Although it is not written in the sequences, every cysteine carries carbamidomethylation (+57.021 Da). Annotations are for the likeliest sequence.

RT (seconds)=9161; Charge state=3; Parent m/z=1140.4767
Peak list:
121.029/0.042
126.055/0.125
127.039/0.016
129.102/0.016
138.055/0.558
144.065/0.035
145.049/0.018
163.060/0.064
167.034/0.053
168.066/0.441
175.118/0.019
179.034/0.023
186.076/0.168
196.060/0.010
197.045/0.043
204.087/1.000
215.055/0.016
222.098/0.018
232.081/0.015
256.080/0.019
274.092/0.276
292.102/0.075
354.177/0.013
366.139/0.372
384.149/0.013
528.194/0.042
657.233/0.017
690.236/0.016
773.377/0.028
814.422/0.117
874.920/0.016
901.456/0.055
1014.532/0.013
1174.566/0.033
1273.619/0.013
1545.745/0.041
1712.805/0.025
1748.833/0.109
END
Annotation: 138.055 = HexNAc fragment, 144.065 = HexNAc fragment, 168.066 = HexNAc-2H2O, 175.118 = y1, 186.076 = HexNAc-H2O, 204.087 = HexNAc, 274.092 = NeuAc-H2O, 292.102 = NeuAc, 354.177 = b4-18, 366.139 = HexHexNAc, 528.194 = Hex2HexNAc, 657.233 = HexHexNAcNeuAc, 773.377 = Y0^2, 814.422 = y7, 874.920 = Y1^2, 901.456 = y8, 1014.532 = y9, 1174.566 = y10, 1273.619 = y11, 1545.745 = Y0, 1748.833 = Y1
ID: N[Glycan:HexNAc3Hex6NeuAc1]GTVCLSPPCTLAR isolated at M+1
Posterior probability: 0.90
Modifications: an N-glycan of composition HexNAc3Hex6NeuAc1 on N1
Chemical formula: C134H224N24O74S2
Explained intensity: 87%
Cleavages seen: 6 of 13
Protein match: CD48 antigen (CD48, P09326)

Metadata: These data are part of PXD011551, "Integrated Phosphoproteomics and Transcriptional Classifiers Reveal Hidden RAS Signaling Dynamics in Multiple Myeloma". Species: Homo sapiens. Sample details: health: multiple myeloma; strain: MM.1S; extract: phosphopeptide enrichment (Fe3+-IMAC). Proteins were proteolysed with trypsin. These are HCD spectra acquired on Q Exactive Plus.